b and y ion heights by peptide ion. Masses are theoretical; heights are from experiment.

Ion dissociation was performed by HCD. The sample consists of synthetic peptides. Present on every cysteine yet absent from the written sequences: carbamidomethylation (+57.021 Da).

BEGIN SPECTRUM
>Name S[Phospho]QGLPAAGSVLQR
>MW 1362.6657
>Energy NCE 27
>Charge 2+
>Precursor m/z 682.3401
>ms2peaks
175.119  1.0 y1
296.064  7.0 b2
303.178  1.0 y2
353.086  21.0 b3
416.262  2.0 y3
449.759  15.0 y9²⁺
466.170  7.0 b4
506.301  6.0 y10²⁺
602.362  1.0 y5
659.383  7.0 y6
730.421  6.0 y7
801.458  2.0 y8
898.510  100.0 y9
1011.595  5.0 y10
1068.616  4.0 y11
END SPECTRUM

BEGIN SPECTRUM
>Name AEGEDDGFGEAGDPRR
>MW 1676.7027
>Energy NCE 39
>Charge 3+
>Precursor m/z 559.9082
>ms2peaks
175.119  44.0 y1
201.087  31.0 b2
214.640  51.0 y3²⁺
258.108  12.0 b3
336.183  10.0 y6²⁺
400.704  3.0 y7²⁺
428.273  100.0 y3
429.215  14.0 y8²⁺
502.749  7.0 y9²⁺
531.260  45.0 y10²⁺
543.300  1.0 y4
588.773  15.0 y11²⁺
600.321  2.0 y5
646.287  10.0 y12²⁺
671.358  5.0 y6
710.808  3.0 y13²⁺
739.319  14.0 y14²⁺
857.422  5.0 y8
END SPECTRUM

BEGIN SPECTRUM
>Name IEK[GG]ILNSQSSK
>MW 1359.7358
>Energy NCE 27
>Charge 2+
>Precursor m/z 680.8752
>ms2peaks
147.113  4.0 y1
234.145  7.0 y2
243.134  18.0 b2
321.177  15.0 y3
356.224  12.0 b5²⁺
449.235  6.0 y4
485.272  54.0 b3
536.267  22.0 y5
559.812  91.0 y9²⁺
598.356  31.0 b4
624.333  32.0 y10²⁺
650.310  52.0 y6
711.440  15.0 b5
763.394  100.0 y7
825.483  5.0 b6
876.479  84.0 y8
912.515  2.0 b7
1040.573  3.0 b8
1118.616  36.0 y9
1127.605  1.0 b9
1214.638  2.0 b10
1247.659  5.0 y10
END SPECTRUM

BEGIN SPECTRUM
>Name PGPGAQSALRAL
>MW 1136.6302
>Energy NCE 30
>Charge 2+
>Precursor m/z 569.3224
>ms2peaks
132.102  16.0 y1
155.081  19.0 b2
203.139  2.0 y2
252.134  1.0 b3
309.156  5.0 b4
359.240  4.0 y3
380.193  10.0 b5
468.257  7.0 b10²⁺
472.324  4.0 y4
492.285  100.0 y10²⁺
503.775  4.0 b11²⁺
508.251  4.0 b6
520.796  29.0 y11²⁺
543.361  6.0 y5
630.393  19.0 y6
758.452  18.0 y7
779.405  2.0 b9
829.489  9.0 y8
886.510  13.0 y9
983.563  8.0 y10
1040.585  13.0 y11
END SPECTRUM

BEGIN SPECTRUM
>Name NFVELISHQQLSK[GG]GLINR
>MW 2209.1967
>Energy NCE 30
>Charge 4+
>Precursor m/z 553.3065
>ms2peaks
175.119  11.0 y1
262.119  43.0 b2
289.162  18.0 y2
361.187  19.0 b3
402.246  38.0 y3
407.748  13.0 y6²⁺
451.264  21.0 y7²⁺
469.932  2.0 y11³⁺
490.230  4.0 b4
498.943  10.0 y12³⁺
507.806  9.0 y8²⁺
515.330  16.0 y4
536.637  11.0 y13³⁺
572.352  100.0 y5
574.332  24.0 y14³⁺
603.314  5.0 b5
617.346  32.0 y15³⁺
635.865  3.0 y10²⁺
641.355  3.0 b16³⁺
650.369  26.0 y16³⁺
699.392  7.0 y17³⁺
704.394  20.0 y11²⁺
716.398  5.0 b6
747.910  52.0 y12²⁺
804.452  40.0 y13²⁺
814.489  13.0 y6
860.995  55.0 y14²⁺
901.521  22.0 y7
925.516  27.0 y15²⁺
1014.605  6.0 y8
1018.550  3.0 b17²⁺
1048.584  6.0 y17²⁺
1142.664  3.0 y9
1270.723  3.0 y10
END SPECTRUM

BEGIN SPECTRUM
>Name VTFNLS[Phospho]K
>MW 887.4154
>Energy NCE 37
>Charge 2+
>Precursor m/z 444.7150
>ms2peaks
147.113  85.0 y1
201.123  100.0 b2
314.111  12.0 y2
462.235  7.0 b4
END SPECTRUM

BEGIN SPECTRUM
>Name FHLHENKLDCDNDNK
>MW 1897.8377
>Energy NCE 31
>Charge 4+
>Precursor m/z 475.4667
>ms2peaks
147.113  31.0 y1
261.156  100.0 y2
268.142  20.0 b4²⁺
285.135  90.0 b2
332.664  9.0 b5²⁺
376.183  26.0 y3
378.861  14.0 b9³⁺
383.145  3.0 y6²⁺
389.685  11.0 b6²⁺
398.219  33.0 b3
432.205  3.0 b10³⁺
453.733  16.0 b7²⁺
470.547  18.0 b11³⁺
490.226  35.0 y4
501.216  10.0 y12³⁺
508.561  3.0 b12³⁺
510.275  16.0 b8²⁺
535.278  12.0 b4
538.911  11.0 y13³⁺
546.904  3.0 b13³⁺
561.248  6.0 y9²⁺
567.788  28.0 b9²⁺
584.597  30.0 y14³⁺
605.253  22.0 y5
618.270  7.0 y10²⁺
647.803  9.0 b10²⁺
664.320  7.0 b5
682.791  12.0 y11²⁺
705.317  26.0 b11²⁺
751.320  19.0 y12²⁺
762.338  8.0 b12²⁺
765.283  19.0 y6
778.363  11.0 b6
807.862  2.0 y13²⁺
819.852  8.0 b13²⁺
880.310  22.0 y7
906.458  6.0 b7
993.394  14.0 y8
1134.569  2.0 b9
END SPECTRUM

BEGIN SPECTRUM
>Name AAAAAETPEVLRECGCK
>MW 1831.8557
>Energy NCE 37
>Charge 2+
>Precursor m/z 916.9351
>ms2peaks
143.081  45.0 b2
147.113  8.0 y1
214.119  84.0 b3
285.156  48.0 b4
307.143  5.0 y2
356.193  12.0 b5
364.165  5.0 y3
485.235  4.0 b6
524.196  8.0 y4
586.283  3.0 b7
624.297  20.0 y10²⁺
653.238  6.0 y5
674.821  5.0 y11²⁺
809.339  9.0 y6
810.379  4.0 y14²⁺
922.423  10.0 y7
1021.492  14.0 y8
1150.534  8.0 y9
1247.587  100.0 y10
1348.635  31.0 y11
1477.677  20.0 y12
1548.714  16.0 y13
1619.752  4.0 y14
END SPECTRUM

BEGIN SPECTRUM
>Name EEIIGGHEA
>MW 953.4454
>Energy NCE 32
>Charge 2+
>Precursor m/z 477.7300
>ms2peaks
259.092  51.0 b2
292.145  5.0 y6²⁺
356.156  22.0 y3
372.177  9.0 b3
413.178  11.0 y4
470.199  100.0 y5
583.283  56.0 y6
696.367  18.0 y7
825.410  1.0 y8
END SPECTRUM